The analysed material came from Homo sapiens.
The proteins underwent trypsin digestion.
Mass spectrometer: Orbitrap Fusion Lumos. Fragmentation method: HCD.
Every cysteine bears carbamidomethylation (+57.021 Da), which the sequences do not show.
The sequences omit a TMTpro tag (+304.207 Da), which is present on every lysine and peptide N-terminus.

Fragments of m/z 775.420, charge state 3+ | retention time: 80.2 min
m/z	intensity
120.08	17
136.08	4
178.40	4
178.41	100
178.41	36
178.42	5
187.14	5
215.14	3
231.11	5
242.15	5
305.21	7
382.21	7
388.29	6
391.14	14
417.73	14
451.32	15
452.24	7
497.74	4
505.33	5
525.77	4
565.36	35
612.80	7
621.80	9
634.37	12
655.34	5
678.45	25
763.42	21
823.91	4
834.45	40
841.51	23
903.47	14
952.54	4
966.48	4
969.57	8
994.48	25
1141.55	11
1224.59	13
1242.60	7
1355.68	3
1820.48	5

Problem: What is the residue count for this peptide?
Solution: 14 residues.

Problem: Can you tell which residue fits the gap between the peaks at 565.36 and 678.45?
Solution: The residue matching the gap of 113.09 is leucine or isoleucine (L/I), residue mass 113.08.

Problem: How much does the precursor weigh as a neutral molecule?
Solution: 2323.238 Da = 3 × (m/z − 1.00728).

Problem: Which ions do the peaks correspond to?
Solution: y1 at 451.32; y2 at 565.36; y3 at 678.45; y4 at 841.51; y5 at 969.57; b2 at 505.33; b3 at 634.37; b4 at 763.42; b5 at 834.45; b6 at 994.48; b7 at 1141.55; b8 at 1242.60; b9 at 1355.68; y5-NH3 at 952.54; b8-H2O at 1224.59; a6 at 966.48; internal TL-CO at 187.14; internal TL at 215.14; internal LQ at 242.15; imm(F) at 120.08; imm(Y) at 136.08; tag ion at 305.21

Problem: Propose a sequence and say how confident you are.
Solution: SIEEACFTLQYLNK [high]

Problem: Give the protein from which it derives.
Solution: Microtubule-associated protein 1B (MAP1B, P46821), residues 377 to 390.

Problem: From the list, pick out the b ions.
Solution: b2, b3, b4, b5, b6, b7, b8 and b9.

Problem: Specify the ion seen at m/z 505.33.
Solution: m/z 505.33 = b2; the first 2 residues (SI), charge 1+.